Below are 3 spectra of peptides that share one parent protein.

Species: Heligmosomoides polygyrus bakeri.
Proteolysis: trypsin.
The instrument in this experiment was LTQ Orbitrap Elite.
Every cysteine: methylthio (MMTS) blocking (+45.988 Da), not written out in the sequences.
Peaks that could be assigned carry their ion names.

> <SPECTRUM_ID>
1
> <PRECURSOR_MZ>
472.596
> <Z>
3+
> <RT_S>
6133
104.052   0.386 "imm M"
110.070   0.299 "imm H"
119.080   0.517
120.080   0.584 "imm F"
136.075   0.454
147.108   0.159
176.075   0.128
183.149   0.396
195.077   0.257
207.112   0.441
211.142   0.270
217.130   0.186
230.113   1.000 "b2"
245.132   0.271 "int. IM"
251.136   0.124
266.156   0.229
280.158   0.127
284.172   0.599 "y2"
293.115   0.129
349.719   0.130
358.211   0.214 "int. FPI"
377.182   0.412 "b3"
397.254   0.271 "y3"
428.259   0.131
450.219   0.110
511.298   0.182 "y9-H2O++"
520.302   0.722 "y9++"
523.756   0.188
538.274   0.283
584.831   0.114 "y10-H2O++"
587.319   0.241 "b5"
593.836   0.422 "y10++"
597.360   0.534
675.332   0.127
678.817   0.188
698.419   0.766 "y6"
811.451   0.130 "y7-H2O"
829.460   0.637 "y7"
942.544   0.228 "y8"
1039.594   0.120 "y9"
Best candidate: TQFPIMTSIIHK
Confidence: near certain

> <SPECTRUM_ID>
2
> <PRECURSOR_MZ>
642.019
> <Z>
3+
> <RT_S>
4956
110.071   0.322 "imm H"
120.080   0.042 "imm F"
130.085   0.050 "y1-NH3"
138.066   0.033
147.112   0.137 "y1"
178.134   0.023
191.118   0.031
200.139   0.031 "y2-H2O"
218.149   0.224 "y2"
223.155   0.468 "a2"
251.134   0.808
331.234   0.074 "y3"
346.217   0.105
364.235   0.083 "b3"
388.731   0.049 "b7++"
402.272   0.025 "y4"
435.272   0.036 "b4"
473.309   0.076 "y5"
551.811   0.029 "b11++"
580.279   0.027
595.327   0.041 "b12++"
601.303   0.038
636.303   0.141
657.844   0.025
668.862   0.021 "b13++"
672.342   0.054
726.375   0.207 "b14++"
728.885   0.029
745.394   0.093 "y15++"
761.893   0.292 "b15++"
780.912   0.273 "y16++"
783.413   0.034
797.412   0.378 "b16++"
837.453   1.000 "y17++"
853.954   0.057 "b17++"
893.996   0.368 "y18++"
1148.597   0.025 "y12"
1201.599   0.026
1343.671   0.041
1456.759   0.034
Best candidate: HLLAGQRPSAASFDAALAK
Confidence: near certain

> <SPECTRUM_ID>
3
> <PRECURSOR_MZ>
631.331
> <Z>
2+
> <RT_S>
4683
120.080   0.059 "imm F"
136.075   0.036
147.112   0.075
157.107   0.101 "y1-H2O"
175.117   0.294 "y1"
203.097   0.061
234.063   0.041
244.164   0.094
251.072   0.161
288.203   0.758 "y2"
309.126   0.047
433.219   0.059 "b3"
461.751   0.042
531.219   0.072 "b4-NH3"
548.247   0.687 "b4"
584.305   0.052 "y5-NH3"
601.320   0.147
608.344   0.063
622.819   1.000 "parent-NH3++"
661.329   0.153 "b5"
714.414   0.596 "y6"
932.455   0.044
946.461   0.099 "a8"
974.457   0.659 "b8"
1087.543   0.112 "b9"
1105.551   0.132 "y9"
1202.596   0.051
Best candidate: RFEDIPSEIR
Confidence: near certain

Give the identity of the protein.
Fatty-acid and retinol-binding protein 1 (HPBE_LOCUS12591, A0A3P8D9C1).

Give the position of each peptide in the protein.
RFEDIPSEIR (22-31), HLLAGQRPSAASFDAALAK (134-152), TQFPIMTSIIHK (170-181).

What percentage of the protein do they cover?
Of 187 residues, they cover 41 (22%).